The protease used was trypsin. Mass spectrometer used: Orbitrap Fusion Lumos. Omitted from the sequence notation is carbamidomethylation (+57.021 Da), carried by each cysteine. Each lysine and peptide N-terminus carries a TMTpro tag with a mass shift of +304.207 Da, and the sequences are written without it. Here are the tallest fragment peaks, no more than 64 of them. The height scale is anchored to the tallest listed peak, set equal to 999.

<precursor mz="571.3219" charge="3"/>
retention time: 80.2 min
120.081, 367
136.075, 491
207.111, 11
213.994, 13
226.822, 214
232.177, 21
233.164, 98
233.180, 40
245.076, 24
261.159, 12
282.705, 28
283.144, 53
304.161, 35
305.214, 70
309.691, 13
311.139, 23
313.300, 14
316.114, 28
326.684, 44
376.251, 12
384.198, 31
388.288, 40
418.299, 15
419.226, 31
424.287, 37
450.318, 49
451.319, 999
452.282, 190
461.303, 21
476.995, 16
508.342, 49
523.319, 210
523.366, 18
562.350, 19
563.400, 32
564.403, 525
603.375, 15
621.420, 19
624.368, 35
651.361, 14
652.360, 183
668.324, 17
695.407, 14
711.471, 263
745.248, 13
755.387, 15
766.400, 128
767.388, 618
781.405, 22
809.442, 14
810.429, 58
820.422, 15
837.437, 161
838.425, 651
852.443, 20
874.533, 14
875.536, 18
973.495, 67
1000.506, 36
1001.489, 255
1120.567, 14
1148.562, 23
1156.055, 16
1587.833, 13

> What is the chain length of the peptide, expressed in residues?
It has 9 residues.

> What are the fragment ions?
y1 +K: 451.319
y2 +I: 564.403
y2^2: 282.705
y3 +F: 711.471
y4 +Y: 874.533
b1 +F: 452.282
b2 +A: 523.319
b3 +E: 652.360
b4 +N[Deamidated]: 767.388
b5 +A: 838.425
b6 +Y: 1001.489
b7 +F: 1148.562
b5-H2O: 820.422
a1: 424.287
a3: 624.368
a5: 810.429
a6: 973.495
a7: 1120.567
FI-CO internal: 233.164
EN[Deamidated] internal: 245.076
FI internal: 261.159
YF-CO internal: 283.144
YF internal: 311.139
AEN[Deamidated] internal: 316.114
F immonium: 120.081
Y immonium: 136.075
whole tag: 305.214

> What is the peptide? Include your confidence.
#1 FAEN[Deamidated]AYFIK: 99%

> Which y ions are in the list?
y1, y2, y3 and y4.

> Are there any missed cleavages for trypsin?
Zero.

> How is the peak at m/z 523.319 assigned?
m/z 523.319 is identified as b2, representing the first 2 residues (FA), charge 1+.